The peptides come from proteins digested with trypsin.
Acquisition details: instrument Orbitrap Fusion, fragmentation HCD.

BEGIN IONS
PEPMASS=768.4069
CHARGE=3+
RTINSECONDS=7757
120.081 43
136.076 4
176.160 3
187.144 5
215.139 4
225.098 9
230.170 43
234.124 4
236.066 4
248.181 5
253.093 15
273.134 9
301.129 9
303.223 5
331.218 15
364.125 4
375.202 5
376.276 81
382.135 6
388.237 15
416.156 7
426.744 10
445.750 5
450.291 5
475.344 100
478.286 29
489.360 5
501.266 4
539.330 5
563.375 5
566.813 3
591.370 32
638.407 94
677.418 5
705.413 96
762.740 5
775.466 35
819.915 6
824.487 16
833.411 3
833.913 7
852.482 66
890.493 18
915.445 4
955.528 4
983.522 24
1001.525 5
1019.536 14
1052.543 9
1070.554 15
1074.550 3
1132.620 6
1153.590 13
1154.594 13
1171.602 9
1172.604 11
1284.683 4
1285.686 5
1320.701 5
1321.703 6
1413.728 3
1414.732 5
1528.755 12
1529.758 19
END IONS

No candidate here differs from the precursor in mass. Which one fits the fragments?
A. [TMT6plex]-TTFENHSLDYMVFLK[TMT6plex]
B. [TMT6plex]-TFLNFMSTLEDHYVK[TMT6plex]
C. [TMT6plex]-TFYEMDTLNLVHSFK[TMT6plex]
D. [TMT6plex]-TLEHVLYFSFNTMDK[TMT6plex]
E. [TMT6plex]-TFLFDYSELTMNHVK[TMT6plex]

Answer: B

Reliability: 99%
Assigned peaks: [(475.344, "y2"), (705.413, "b4"), (638.407, "y3"), (376.276, "y1"), (852.482, "b5"), (230.170, "intact tag"), (120.081, "immonium F"), (775.466, "y4"), (591.370, "b3"), (478.286, "b2"), (983.522, "b6"), (1529.758, "b11 iso1"), (890.493, "y5"), (824.487, "a5"), (388.237, "y4^2"), (1070.554, "b7"), (253.093, "int DH"), (331.218, "b1"), (1019.536, "y6"), (1154.594, "b8-H2O iso1"), (1153.590, "b8-H2O"), (1528.755, "b11"), (1172.604, "b8 iso1"), (1171.602, "b8"), (225.098, "int DH-CO"), (301.129, "int HY"), (1052.543, "b7-H2O"), (273.134, "int HY-CO"), (416.156, "int DHY"), (382.135, "int EDH"), (1321.703, "y9 iso1"), (1132.620, "y7"), (1320.701, "y9"), (1285.686, "b9 iso1"), (563.375, "a3"), (303.223, "a1"), (762.740, "precursor-NH3^3"), (677.418, "a4"), (450.291, "a2"), (1414.732, "b10 iso1"), (187.144, "int TL-CO"), (1001.525, "y6-H2O"), (445.750, "y5^2"), (375.202, "int FLN"), (215.139, "int TL"), (955.528, "a6"), (1284.683, "b9"), (364.125, "int EDH-H2O"), (136.076, "immonium Y"), (501.266, "y6-H2O^2"), (1413.728, "b10"), (566.813, "y7^2"), (833.411, "b12^2")]